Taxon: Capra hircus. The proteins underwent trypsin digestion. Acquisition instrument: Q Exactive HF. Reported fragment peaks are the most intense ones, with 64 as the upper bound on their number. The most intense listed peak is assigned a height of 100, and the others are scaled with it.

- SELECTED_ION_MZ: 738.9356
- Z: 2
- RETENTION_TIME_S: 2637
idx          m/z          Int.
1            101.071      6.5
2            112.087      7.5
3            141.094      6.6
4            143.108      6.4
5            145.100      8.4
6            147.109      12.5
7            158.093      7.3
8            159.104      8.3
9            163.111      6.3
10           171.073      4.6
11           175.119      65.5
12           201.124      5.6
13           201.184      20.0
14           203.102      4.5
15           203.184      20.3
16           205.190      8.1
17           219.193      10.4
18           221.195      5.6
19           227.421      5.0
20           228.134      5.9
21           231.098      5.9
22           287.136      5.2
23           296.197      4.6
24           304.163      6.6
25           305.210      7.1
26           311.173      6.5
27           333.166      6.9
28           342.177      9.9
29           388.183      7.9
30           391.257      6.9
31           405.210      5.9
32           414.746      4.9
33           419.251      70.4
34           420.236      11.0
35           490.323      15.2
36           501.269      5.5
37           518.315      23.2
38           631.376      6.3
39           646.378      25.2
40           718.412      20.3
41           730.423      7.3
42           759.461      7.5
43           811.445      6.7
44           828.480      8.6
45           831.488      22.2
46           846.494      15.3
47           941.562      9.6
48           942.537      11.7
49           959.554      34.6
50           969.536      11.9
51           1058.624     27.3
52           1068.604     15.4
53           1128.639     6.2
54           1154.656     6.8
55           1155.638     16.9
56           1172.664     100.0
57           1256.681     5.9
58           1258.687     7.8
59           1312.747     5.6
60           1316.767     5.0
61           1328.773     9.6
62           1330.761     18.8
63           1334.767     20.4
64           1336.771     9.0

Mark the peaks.
y1 = 175.119, y2 = 304.163, y3 = 405.210, y5 = 631.376, y6 = 718.412, y7 = 831.488, y8 = 959.554, y9 = 1058.624, b1 = 419.251, b2 = 518.315, b3 = 646.378, b4 = 759.461, b5 = 846.494, y1-NH3 = 158.093, y2-NH3 = 287.136, y3-NH3 = 388.183, y4-NH3 = 501.269, b5-H2O = 828.480, b6-H2O = 941.562, b6-NH3 = 942.537, a1 = 391.257, a2 = 490.323, p-NH3++ = 730.423, internal LS = 201.124, internal TE-CO = 203.102, internal VQ = 228.134, internal TE = 231.098, immonium Q = 101.071, immonium R-NH3 = 112.087, whole tag = 305.210

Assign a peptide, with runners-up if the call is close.
#1 [iTRAQ8plex]-NVQLSLLTER, almost certain

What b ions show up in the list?
b1, b2, b3, b4 and b5.